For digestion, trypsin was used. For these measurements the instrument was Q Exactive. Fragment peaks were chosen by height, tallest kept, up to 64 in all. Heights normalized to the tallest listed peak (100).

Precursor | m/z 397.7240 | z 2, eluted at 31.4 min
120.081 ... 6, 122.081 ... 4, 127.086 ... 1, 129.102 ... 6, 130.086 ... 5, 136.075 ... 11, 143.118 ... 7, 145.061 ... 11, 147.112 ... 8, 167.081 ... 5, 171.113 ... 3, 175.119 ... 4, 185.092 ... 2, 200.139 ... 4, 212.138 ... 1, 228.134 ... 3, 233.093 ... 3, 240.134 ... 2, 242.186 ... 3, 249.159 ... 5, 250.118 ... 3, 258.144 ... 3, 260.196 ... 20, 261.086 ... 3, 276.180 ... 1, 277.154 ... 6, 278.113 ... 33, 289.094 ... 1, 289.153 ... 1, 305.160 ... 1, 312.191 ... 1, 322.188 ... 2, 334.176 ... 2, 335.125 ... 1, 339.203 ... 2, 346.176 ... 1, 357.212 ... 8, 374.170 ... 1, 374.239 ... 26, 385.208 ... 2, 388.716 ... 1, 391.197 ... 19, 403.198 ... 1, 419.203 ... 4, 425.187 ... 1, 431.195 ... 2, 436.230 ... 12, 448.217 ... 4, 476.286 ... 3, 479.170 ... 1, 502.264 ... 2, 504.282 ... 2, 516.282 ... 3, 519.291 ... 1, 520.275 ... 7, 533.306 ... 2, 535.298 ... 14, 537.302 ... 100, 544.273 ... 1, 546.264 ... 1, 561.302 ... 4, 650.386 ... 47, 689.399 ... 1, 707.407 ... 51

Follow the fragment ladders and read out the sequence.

For the precursor at m/z 397.7240 in charge state 2+, the neutral mass is 793.433 Da.

The y ladder begins at 19.018 (water plus a proton) and is read from the C-terminus:
y1 147.112: +128.094 = K
y2 260.196: +113.084 = L/I
y3 374.239: +114.043 = N
y4 537.302: +163.063 = Y
y5 650.386: +113.084 = L/I
y6 707.407: +57.021 = G
The last y ion falls 87.03 short of MH+, which corresponds to S

b series | from N-terminus | start H+ (1.007):
b2 145.061: +144.054 = maybe G + S; order not shown
b3 258.144: +113.083 = L/I

The match is SGLYNLK (calculated mass 793.433 Da). These steps cannot tell L from I.

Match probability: 99%
Matched peaks: y1-H2O at 129.102, y1-NH3 at 130.086, imm. Y at 136.075, int GL-CO at 143.118, b2 at 145.061, y1 at 147.112, int GL at 171.113, int NL-CO at 200.139, int NL at 228.134, b3-H2O at 240.134, y2-H2O at 242.186, int LY-CO at 249.159, int YN-CO at 250.118, b3 at 258.144, y2 at 260.196, int LY at 277.154, int YN at 278.113, int GLY at 334.176, y3-NH3 at 357.212, y3 at 374.239, precursor-H2O 2+ at 388.716, int LYN at 391.197, b4-H2O at 403.198, int GLYN at 448.217, int LYNL at 504.282, y4-H2O at 519.291, y4-NH3 at 520.275, y4 at 537.302, y5 at 650.386, y6 at 707.407